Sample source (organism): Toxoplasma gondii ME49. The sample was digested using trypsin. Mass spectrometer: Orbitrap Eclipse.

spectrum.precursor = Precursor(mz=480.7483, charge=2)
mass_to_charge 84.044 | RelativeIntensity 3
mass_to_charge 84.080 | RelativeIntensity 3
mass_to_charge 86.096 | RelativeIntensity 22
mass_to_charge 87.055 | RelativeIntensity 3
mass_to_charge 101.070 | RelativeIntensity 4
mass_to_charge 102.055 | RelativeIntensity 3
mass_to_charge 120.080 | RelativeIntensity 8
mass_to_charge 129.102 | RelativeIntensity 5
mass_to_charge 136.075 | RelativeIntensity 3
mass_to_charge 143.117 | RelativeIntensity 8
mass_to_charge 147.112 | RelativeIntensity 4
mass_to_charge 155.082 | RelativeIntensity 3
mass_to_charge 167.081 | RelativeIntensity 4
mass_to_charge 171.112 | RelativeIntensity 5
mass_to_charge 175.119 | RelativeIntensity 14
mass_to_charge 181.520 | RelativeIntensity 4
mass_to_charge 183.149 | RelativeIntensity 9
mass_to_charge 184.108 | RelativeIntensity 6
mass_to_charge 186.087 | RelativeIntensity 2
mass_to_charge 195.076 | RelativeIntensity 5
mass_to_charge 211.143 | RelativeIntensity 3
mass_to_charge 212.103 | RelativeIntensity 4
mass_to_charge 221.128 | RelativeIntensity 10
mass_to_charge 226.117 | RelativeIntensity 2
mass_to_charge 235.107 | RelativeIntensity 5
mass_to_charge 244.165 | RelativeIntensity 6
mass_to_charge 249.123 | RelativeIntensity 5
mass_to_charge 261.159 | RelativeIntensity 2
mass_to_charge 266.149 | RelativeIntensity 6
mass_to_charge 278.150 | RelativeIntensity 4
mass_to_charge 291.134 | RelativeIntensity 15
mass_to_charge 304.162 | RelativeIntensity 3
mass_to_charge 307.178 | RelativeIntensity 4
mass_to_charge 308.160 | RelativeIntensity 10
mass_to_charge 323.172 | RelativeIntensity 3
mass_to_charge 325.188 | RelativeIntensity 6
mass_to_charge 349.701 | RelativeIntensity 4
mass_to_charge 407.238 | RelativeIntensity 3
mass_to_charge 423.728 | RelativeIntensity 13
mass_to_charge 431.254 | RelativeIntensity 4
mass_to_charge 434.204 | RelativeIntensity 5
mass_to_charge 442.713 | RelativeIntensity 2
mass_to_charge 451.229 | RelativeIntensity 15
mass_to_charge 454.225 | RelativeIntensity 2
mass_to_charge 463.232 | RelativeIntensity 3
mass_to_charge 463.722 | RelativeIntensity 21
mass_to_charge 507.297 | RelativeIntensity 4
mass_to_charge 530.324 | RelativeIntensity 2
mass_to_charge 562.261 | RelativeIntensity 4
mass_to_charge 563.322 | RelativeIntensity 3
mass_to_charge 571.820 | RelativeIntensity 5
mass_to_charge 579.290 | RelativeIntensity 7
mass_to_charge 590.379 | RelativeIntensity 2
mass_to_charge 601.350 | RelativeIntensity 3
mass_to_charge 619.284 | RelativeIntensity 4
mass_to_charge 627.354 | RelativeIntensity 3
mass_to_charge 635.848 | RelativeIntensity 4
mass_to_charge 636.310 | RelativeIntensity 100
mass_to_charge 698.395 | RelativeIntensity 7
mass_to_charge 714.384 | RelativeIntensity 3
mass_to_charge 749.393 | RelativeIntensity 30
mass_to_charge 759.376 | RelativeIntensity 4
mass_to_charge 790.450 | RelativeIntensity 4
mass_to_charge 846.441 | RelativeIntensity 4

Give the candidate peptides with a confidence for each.
NPLGQFER
Confidence: 99%
Other contenders: none

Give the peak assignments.
mz,ion
84.044,immonium E-H2O
86.096,immonium L/I
87.055,a1
101.070,immonium Q
102.055,immonium E
120.080,immonium F
143.117,int LG-CO
171.112,int LG
175.119,y1
183.149,int PL-CO
184.108,a2
186.087,int GQ
195.076,b2-NH3
211.143,int PL
212.103,b2
304.162,y2
307.178,b3-H2O
308.160,b3-NH3
325.188,b3
423.728,y7²⁺
434.204,y3-NH3
451.229,y3
562.261,y4-NH3
579.290,y4
619.284,y5-NH3
636.310,y5
749.393,y6
846.441,y7

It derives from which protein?
WD domain, G-beta repeat-containing protein (TGME49_218420, S8G8T4), residues 460 to 467.

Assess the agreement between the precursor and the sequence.
Theoretical m/z = 480.7485, thus error = -0.4 ppm.

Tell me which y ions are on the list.
y1, y2, y3, y4, y5, y6 and y7.